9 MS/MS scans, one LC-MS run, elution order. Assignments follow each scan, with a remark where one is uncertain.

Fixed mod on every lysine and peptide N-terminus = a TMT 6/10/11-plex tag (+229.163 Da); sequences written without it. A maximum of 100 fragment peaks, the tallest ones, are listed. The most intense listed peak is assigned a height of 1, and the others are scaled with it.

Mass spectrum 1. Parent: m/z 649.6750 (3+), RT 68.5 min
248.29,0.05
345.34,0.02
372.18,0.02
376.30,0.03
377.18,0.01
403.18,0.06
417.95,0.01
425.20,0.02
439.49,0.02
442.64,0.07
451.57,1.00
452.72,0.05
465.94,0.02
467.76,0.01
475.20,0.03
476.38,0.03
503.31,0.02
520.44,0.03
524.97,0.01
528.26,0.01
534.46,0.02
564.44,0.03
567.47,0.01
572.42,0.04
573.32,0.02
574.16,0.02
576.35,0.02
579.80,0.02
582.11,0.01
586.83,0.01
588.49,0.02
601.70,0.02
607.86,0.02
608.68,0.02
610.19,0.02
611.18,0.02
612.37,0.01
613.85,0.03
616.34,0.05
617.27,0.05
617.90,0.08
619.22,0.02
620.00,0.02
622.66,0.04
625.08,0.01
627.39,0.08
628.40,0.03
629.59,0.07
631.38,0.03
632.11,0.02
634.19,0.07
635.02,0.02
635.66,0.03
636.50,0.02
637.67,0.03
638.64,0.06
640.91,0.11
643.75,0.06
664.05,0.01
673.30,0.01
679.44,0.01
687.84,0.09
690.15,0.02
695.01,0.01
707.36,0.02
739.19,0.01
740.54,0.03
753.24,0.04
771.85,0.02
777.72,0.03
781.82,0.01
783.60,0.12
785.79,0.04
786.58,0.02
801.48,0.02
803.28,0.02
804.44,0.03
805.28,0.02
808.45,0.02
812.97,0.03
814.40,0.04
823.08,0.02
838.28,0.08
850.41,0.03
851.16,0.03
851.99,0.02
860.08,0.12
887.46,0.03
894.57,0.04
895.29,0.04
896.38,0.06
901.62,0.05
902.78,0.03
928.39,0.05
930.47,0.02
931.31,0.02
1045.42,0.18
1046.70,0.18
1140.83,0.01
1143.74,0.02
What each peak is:
m/z 804.44: y7
m/z 901.62: y8
m/z 451.57: y8²⁺
m/z 616.34: b4
m/z 801.48: b6
m/z 1045.42: b8
m/z 783.60: b6-H2O
m/z 805.28: y7 isotope
m/z 902.78: y8 isotope
Matches: {"AAMLGQEDPPQHGLPR at M+1": "85%"}
Stretches of unproven order: A1-L4, G5-Q6, E7-D8, P10-R16

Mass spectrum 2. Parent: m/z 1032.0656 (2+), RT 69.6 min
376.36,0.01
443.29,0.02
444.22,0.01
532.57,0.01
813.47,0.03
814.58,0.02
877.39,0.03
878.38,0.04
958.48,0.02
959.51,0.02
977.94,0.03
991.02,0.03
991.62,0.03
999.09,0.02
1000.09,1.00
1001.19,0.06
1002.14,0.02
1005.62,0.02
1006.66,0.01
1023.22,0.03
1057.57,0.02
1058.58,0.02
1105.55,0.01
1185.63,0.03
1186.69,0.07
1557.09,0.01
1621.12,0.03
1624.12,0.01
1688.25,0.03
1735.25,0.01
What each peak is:
m/z 376.36: y1
m/z 532.57: y3
m/z 877.39: y6
m/z 1621.12: y13
m/z 443.29: b2
m/z 958.48: b7
m/z 1057.57: b8
m/z 1186.69: b9
m/z 1023.22: prec-H2O²⁺
Matches: {"VNPTTSEVQ(+0.98)PTM(+15.99)GVK": "50%", "VNPTTSEVQPTM(+15.99)GVK at M+1": "10%"}
The extra dalton could be deamidation or an isotope peak.

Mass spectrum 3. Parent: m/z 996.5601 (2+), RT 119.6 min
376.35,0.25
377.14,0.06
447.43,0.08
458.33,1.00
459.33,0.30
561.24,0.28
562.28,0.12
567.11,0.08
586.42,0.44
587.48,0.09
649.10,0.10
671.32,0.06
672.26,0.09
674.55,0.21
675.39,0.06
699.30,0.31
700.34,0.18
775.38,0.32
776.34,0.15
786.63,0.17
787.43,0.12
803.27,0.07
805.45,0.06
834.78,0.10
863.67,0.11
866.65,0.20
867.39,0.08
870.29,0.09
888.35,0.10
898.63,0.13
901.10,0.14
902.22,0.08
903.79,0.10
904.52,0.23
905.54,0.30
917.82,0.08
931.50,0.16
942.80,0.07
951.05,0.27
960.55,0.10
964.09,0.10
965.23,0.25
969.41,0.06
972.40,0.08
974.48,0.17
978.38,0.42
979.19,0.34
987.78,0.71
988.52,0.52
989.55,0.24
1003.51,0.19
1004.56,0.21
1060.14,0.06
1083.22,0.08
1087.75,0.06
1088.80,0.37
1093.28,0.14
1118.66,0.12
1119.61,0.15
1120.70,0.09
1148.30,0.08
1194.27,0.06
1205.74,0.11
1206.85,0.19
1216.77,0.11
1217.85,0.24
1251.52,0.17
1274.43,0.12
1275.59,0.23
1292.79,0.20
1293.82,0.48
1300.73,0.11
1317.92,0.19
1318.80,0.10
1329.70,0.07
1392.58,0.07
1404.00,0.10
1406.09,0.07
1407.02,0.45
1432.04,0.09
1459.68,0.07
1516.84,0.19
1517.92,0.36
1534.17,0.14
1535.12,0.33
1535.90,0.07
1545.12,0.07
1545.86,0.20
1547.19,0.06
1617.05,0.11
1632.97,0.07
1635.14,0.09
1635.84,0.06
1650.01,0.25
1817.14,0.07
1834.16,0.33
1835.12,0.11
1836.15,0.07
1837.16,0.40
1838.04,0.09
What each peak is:
m/z 376.35: y1
m/z 447.43: y2
m/z 561.24: y3
m/z 803.27: y5
m/z 1003.51: y7
m/z 1217.85: y9
m/z 775.38: b4
m/z 888.35: b5
m/z 1545.86: b11
m/z 1087.75: y8-NH3
m/z 972.40: b6-NH3
m/z 987.78: prec-H2O²⁺
m/z 988.52: prec-NH3²⁺
m/z 562.28: y3 isotope
m/z 776.34: b4 isotope
Matches: {"M(+15.99)IQ(+0.98)RLTAEIENAK": "95%"}
Precursor error: -3.5 ppm; Stretches of unproven order: M1-R4, A7-E8, I9-E10

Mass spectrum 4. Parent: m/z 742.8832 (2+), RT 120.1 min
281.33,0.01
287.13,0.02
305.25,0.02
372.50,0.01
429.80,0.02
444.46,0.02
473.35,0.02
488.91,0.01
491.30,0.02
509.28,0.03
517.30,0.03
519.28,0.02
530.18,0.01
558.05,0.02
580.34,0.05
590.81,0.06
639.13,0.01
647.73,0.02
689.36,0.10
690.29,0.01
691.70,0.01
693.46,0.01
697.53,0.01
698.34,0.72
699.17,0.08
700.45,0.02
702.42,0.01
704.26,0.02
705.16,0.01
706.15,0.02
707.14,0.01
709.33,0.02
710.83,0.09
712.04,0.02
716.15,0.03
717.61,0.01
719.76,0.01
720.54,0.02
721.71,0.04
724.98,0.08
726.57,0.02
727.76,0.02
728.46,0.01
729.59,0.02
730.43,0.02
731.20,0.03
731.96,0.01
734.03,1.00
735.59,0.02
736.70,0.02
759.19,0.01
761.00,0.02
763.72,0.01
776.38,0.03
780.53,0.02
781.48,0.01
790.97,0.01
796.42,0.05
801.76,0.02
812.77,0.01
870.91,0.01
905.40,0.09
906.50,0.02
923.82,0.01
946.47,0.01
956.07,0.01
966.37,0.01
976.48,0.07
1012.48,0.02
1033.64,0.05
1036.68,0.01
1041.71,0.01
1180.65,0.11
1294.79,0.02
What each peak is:
m/z 509.28: y5
m/z 580.34: y6
m/z 709.33: y7
m/z 796.42: y8
m/z 519.28: b3
m/z 689.36: b5
m/z 776.38: b6
m/z 905.40: b7
m/z 976.48: b8
m/z 1033.64: b9
m/z 1180.65: b10
m/z 1294.79: b11
m/z 734.03: prec-H2O²⁺
m/z 690.29: b5 isotope
m/z 906.50: b7 isotope
Matches: {"AAFGLSEAGFNTA": "99%"}
Precursor error: +0.6 ppm; Stretches of unproven order: A1-F3, G4-L5, T12-A13

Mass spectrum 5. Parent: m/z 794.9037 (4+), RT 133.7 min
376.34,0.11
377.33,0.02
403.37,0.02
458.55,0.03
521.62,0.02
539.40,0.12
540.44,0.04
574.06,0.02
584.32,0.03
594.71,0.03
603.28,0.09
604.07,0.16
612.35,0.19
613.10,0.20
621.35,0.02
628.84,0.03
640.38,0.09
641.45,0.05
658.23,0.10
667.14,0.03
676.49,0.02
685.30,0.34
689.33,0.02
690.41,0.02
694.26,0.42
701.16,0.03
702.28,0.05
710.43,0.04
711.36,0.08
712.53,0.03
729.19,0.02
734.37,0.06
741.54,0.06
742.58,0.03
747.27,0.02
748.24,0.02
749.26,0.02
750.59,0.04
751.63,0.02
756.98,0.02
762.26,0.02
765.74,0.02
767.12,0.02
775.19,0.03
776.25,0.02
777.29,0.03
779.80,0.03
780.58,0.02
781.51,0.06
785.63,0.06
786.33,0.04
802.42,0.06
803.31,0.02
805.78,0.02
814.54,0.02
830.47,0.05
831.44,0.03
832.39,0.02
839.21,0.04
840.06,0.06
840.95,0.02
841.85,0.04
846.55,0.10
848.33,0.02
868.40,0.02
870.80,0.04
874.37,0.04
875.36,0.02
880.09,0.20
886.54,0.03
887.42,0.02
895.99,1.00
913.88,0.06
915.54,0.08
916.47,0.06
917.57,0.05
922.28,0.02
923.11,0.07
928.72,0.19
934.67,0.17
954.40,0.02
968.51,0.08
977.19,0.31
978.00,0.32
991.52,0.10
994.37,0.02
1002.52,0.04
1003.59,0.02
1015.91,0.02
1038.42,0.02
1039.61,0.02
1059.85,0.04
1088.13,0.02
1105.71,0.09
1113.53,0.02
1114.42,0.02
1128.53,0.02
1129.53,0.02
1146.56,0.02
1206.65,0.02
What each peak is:
m/z 376.34: y1
m/z 539.40: y2
m/z 640.38: y3
m/z 711.36: y4
m/z 612.35: y9²⁺
m/z 694.26: y10²⁺
m/z 814.54: y12²⁺
m/z 689.33: b4
m/z 802.42: b5
m/z 915.54: b6
m/z 1002.52: b7
m/z 977.19: b15²⁺
m/z 377.33: y1 isotope
m/z 540.44: y2 isotope
m/z 641.45: y3 isotope
m/z 712.53: y4 isotope
m/z 803.31: b5 isotope
m/z 916.47: b6 isotope
m/z 1003.59: b7 isotope
Matches: {"ENSEILSGSWSEQLYPEGTQATYK at M+1": "95%"}
Stretches of unproven order: E1-E4, G8-E12, Q13-L14, P16-Q20

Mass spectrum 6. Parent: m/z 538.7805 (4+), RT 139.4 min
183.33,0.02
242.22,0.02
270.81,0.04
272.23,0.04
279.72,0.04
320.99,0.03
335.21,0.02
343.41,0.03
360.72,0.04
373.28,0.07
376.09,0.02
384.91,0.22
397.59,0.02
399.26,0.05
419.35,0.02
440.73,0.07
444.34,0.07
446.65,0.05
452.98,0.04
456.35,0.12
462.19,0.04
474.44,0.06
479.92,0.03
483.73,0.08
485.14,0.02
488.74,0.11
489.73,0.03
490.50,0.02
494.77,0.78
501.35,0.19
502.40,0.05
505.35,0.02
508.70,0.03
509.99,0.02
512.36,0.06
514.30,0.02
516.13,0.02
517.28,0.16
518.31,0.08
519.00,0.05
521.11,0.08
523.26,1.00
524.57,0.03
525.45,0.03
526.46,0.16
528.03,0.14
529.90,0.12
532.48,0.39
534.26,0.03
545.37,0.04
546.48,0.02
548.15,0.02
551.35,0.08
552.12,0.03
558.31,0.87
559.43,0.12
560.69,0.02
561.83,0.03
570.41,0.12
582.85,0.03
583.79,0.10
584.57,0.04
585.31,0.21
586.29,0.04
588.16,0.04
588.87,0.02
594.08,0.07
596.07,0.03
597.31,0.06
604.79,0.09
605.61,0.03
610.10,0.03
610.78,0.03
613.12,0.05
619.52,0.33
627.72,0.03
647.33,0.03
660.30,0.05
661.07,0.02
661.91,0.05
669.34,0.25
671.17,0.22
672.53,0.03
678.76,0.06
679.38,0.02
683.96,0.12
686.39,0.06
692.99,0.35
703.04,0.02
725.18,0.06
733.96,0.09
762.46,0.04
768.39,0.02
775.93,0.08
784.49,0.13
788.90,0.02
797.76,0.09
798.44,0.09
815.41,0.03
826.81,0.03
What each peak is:
m/z 272.23: y2
m/z 373.28: y3
m/z 444.34: y4
m/z 501.35: y5
m/z 558.31: y6
m/z 671.17: y7
m/z 768.39: y8
m/z 384.91: y8²⁺
m/z 669.34: y13²⁺
m/z 733.96: y14²⁺
m/z 784.49: y15²⁺
m/z 456.35: b2
m/z 585.31: b3
m/z 686.39: b4
m/z 815.41: b5
m/z 619.52: b9²⁺
m/z 692.99: b10²⁺
m/z 683.96: b10-H2O²⁺
m/z 502.40: y5 isotope
m/z 559.43: y6 isotope
m/z 586.29: b3 isotope
Matches: {"LLETEEEAAFPLGGATPR and a sodium ion in place of a proton (+21.982 Da), position not fixed by the fragments": "90%"}

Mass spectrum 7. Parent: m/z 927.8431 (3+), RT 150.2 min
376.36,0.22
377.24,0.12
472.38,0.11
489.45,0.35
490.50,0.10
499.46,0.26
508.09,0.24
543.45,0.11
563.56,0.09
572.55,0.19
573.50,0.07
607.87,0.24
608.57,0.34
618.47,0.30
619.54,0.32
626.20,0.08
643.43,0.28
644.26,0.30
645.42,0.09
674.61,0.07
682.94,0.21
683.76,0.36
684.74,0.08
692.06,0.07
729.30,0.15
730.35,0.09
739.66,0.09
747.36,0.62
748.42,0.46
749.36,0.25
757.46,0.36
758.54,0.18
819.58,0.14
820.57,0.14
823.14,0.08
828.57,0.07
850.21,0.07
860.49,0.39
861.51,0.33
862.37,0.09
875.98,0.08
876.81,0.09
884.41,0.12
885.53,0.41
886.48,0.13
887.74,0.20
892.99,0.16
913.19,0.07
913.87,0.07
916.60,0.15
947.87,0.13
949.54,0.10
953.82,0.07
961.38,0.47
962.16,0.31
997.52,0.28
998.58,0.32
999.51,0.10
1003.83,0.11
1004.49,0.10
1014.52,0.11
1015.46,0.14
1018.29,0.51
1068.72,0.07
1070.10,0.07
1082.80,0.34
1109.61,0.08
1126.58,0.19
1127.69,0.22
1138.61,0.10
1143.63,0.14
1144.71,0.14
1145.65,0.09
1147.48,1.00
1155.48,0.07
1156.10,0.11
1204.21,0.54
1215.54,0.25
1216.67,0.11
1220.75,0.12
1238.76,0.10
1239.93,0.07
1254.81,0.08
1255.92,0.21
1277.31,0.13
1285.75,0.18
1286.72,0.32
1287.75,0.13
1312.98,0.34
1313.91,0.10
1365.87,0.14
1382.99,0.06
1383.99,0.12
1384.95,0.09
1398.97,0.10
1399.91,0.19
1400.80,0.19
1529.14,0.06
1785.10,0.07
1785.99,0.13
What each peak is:
m/z 376.36: y1
m/z 489.45: y2
m/z 618.47: y3
m/z 747.36: y4
m/z 860.49: y5
m/z 997.52: y6
m/z 1126.58: y7
m/z 1254.81: y8
m/z 1156.10: y18²⁺
m/z 472.38: b2
m/z 543.45: b3
m/z 757.46: b5
m/z 1015.46: b7
m/z 1215.54: b9
m/z 1286.72: b10
m/z 1399.91: b11
m/z 828.57: b13²⁺
m/z 1785.10: b14
m/z 892.99: b14²⁺
m/z 961.38: b15²⁺
m/z 1018.29: b16²⁺
m/z 1082.80: b17²⁺
m/z 1147.48: b18²⁺
m/z 1109.61: y7-NH3
m/z 998.58: b7-NH3
m/z 499.46: y6²⁺ or y10³⁺
m/z 644.26: b4 or b10²⁺
m/z 819.58: y12²⁺ or b13-H2O²⁺
m/z 490.50: y2 isotope
m/z 758.54: b5 isotope
m/z 999.51: b7-NH3 isotope
m/z 1216.67: b9 isotope
m/z 1287.75: b10 isotope
m/z 1400.80: b11 isotope
Matches: {"LEATLQ(+0.98)EEAAIQQEHLEELK": "50%", "LEATLQEEAAIQQ(+0.98)EHLEELK": "15%", "LEATLQEEAAIQQEHLEELK at M+1": "5%", "LEATLQEEAAIQ(+0.98)QEHLEELK": "5%"}

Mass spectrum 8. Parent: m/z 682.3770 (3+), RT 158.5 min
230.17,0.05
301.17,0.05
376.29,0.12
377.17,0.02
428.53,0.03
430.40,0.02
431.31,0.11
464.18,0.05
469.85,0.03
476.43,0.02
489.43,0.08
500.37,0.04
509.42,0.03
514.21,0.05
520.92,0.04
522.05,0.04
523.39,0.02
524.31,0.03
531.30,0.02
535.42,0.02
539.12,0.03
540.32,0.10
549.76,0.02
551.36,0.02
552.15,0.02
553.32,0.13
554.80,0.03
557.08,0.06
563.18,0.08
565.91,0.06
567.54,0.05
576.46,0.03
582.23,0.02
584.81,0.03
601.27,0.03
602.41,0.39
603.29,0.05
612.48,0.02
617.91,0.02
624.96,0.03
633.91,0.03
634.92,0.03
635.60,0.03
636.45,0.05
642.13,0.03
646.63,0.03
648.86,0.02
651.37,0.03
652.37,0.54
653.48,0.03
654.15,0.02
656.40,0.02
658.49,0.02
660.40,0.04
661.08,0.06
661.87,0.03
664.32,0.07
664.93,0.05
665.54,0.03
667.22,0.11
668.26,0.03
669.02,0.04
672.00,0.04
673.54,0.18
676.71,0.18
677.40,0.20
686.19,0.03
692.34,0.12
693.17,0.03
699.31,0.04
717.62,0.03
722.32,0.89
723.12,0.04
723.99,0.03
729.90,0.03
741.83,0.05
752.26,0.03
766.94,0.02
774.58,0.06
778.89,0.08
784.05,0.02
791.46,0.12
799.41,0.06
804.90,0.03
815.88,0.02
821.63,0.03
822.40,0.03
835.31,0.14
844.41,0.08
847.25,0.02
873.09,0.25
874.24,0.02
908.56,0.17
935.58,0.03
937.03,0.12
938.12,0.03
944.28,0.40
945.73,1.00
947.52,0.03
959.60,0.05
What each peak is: no ion series assigned
Matches: none found

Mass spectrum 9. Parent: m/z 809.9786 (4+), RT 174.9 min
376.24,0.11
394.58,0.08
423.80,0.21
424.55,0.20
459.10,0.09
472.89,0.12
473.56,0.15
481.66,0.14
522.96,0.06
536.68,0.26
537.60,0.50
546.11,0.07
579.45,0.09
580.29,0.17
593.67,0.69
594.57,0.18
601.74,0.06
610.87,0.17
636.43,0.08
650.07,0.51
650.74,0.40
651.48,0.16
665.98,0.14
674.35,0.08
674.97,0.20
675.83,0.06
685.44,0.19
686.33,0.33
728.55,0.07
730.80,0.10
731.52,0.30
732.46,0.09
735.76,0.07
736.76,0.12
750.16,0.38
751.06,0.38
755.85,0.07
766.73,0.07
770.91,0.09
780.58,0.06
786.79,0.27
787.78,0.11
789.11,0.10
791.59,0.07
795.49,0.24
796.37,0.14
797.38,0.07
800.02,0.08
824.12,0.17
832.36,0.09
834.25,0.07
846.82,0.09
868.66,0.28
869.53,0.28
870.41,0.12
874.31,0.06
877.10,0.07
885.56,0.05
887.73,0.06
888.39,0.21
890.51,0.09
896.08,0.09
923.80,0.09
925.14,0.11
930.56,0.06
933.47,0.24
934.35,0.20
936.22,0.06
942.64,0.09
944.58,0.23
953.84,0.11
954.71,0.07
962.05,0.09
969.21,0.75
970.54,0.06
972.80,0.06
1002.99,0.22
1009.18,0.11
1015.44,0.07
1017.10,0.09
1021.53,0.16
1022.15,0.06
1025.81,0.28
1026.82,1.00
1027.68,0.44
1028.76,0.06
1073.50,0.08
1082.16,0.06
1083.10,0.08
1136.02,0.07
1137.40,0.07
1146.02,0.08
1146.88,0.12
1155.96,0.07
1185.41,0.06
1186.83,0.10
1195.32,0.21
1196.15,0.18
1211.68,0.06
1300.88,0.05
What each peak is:
m/z 376.24: y1
m/z 846.82: y3
m/z 674.97: y7²⁺
m/z 731.52: y8²⁺
m/z 795.49: y9²⁺
m/z 933.47: y11²⁺
m/z 969.21: y12²⁺
m/z 1025.81: y13²⁺
m/z 1082.16: y14²⁺
m/z 472.89: b4²⁺
m/z 593.67: b6²⁺
m/z 650.07: b7²⁺
m/z 685.44: b8²⁺
m/z 750.16: b9²⁺
m/z 887.73: b11²⁺
m/z 1195.32: b16²⁺
Matches: {"EKVEQILAEFQLQ(+0.98)EEDLKK at M+2": "50%", "EKVEQILAEFQ(+0.98)LQEEDLKK at M+2": "20%", "EKVEQILAEFQLQEEDLKK at M+3": "20%"}
The extra dalton could be deamidation or an isotope peak.

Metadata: Sample species: Mus musculus. The study asks what enzyme drives futile creatine cycling in thermogenic fat cells. A purified mitochondrial fraction with phosphocreatine hydrolase activity was analysed by quantitative proteomics, identifying TNAP, and adipose tissue from mice with adipocyte TNAP depletion was compared with controls. Samples were TMTpro-multiplexed, so each run holds several conditions. Proteolysis was carried out with trypsin. Spectra from Orbitrap Fusion Lumos, fragmentation method CID. Fragment tolerance: 0.5 m/z.